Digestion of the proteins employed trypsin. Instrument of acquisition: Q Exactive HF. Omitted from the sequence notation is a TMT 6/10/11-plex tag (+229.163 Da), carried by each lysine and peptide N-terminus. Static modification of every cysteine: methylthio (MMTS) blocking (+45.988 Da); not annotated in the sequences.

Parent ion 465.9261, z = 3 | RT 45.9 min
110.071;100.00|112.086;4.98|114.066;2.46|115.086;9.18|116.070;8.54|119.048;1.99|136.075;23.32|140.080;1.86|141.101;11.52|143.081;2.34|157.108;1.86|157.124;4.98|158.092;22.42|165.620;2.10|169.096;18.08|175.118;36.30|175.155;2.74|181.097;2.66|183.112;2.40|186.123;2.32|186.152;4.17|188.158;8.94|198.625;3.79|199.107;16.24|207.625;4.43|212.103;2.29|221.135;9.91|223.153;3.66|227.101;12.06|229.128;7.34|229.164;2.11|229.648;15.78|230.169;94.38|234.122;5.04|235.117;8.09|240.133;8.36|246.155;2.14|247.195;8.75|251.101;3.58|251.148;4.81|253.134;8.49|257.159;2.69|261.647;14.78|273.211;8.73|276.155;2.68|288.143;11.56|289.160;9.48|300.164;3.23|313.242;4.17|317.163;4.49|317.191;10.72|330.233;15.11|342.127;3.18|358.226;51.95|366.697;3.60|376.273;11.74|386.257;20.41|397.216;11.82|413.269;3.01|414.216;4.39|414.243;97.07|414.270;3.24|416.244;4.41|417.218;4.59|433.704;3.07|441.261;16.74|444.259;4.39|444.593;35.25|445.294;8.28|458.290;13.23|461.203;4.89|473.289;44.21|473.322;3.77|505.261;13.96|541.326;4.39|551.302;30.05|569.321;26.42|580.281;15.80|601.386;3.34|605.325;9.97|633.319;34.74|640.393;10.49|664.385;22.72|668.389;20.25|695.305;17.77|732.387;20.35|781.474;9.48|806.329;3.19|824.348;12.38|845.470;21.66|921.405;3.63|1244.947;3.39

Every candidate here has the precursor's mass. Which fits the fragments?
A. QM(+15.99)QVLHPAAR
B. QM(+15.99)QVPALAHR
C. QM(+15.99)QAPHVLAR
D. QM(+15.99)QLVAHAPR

The answer is A. Matched fragment ions of the b and y series: 13 for A, 6 for B, 5 for C and 7 for D.

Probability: 0.99
Annotation: imm. H (110.071), imm. R-NH3 (112.086), int(AA-CO) (115.086), int(PA-CO) (141.101), int(AA) (143.081), y1-H2O (157.108), y1-NH3 (158.092), int(PA) (169.096), y1 (175.118), y4++ (207.625), int(LH-CO) (223.153), y2-NH3 (229.128), cleaved tag (230.169), int(HP) (235.117), int(PAA) (240.133), y2 (246.155), int(LH) (251.148), y5++ (276.155), y3-NH3 (300.164), y3 (317.191), a1 (330.233), b1 (358.226), y4-NH3 (397.216), y4 (414.243), b2-CH4SO (441.261), prec-CH4SO+++ (444.593), b2 (505.261), y5 (551.302), b3-CH4SO (569.321), a3 (605.325), b3 (633.319), y6 (664.385), b4-CH4SO (668.389), b4 (732.387), b5-CH4SO (781.474), b5 (845.470)